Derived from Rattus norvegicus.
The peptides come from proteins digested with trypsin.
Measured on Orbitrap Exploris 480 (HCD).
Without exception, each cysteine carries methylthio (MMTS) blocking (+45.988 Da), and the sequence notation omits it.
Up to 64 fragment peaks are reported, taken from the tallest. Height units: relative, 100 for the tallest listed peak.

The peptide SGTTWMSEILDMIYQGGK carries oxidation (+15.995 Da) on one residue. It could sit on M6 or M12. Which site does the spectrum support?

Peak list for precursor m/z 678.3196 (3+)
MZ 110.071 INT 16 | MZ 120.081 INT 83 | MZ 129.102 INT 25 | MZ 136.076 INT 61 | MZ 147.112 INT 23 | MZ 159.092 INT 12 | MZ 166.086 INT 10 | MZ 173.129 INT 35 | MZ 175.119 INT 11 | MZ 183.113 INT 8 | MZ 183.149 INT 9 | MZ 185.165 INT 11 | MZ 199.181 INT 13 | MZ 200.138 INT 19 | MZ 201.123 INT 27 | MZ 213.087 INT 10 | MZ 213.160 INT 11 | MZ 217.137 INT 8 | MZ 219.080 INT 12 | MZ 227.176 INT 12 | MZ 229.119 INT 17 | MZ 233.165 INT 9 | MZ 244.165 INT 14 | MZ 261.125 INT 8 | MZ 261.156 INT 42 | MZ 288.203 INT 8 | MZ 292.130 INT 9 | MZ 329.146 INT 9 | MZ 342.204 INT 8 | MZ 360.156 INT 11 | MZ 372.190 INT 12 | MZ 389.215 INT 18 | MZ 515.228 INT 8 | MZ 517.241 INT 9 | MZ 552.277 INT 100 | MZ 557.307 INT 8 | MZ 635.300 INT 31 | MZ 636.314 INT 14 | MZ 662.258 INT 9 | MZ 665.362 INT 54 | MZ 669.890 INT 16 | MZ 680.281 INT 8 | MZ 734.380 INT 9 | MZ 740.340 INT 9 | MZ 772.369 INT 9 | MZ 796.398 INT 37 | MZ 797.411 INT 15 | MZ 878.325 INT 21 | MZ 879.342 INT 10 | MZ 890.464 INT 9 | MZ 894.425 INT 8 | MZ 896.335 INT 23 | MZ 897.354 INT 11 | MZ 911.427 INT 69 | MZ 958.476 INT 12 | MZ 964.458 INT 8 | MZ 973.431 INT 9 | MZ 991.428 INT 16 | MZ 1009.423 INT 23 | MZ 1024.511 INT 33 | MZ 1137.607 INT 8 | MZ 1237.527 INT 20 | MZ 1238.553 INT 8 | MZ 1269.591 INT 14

The modification is placed on M6, which gives SGTTWM(ox)SEILDMIYQGGK. y7 at 796.398, y8 at 911.427 and y9 at 1024.511 can be matched with the modification on M6, but not with it on M12.

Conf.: 0.99
Explained peaks:
y1-H2O: 129.102
immonium Y: 136.076
y1: 147.112
immonium W: 159.092
internal-IL-CO: 199.181
internal-LD-CO: 201.123
internal-IL: 227.176
internal-LD: 229.119
y3: 261.156
internal-YQ: 292.130
b4-H2O: 329.146
internal-ILD: 342.204
internal-LDM: 360.156
y4-NH3: 372.190
y4: 389.215
b5-H2O: 515.228
y5: 552.277
b6-H2O: 662.258
y6: 665.362
b6: 680.281
y7: 796.398
b8-H2O: 878.325
y15++: 894.425
b8: 896.335
y8: 911.427
y17-H2O++: 964.458
b9-H2O: 991.428
b9: 1009.423
y9: 1024.511
y10: 1137.607
b11: 1237.527